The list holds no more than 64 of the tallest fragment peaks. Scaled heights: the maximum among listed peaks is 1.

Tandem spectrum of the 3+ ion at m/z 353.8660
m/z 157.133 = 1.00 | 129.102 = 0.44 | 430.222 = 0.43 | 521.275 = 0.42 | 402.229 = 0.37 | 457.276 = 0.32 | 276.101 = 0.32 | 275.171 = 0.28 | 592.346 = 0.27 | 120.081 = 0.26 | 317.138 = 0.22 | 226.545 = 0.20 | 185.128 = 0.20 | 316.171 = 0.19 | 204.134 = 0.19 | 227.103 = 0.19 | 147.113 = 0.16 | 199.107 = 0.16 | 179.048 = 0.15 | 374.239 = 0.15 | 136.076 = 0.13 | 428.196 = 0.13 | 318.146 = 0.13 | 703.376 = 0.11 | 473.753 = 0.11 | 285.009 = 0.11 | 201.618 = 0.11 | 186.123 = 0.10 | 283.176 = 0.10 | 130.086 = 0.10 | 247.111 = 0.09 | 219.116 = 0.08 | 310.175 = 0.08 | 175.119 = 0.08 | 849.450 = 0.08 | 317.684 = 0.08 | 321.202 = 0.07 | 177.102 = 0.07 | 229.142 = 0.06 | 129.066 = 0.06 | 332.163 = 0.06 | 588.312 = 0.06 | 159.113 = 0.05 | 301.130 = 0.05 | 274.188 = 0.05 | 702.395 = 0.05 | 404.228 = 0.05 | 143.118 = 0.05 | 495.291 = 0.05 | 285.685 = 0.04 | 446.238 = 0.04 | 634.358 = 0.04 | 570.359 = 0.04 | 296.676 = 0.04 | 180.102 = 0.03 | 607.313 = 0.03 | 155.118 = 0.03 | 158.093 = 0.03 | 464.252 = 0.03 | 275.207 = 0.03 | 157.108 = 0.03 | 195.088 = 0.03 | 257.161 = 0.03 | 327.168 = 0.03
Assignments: 147.113 [y1 +K]; 310.175 [y2 +Y]; 495.291 [y4 +GK]; 592.346 [y5 +P]; 296.676 [y5++]; 849.450 [y7 +EQ]; 473.753 [y8++ +P]; 316.171 [y8+++]; 129.102 [y1-H2O]; 130.086 [y1-NH3]; 703.376 [y6-NH3]; 136.076 [Imm-Y]
Proposed peptide: LPEQPGKYK
Est. probability: 0.90
Chemical formula: C49H78N12O14
Precursor error: +0.1 ppm
Bonds covered: 6 of 8
Protein: Hydroxylamine reductase (hcp, A0ABX5QUP9)
Observed mass: 1058.576 Da
Order not shown by the fragments: E3-Q4, G6-K7

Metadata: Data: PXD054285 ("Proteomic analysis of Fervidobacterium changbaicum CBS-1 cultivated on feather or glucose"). Species: Fervidobacterium changbaicum. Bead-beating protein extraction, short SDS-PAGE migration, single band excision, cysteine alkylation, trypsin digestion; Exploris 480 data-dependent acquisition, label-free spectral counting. Sample details: strain: CBS-1; genome: CP026721. Proteins were proteolysed with trypsin. MS instrument: Orbitrap Exploris 480.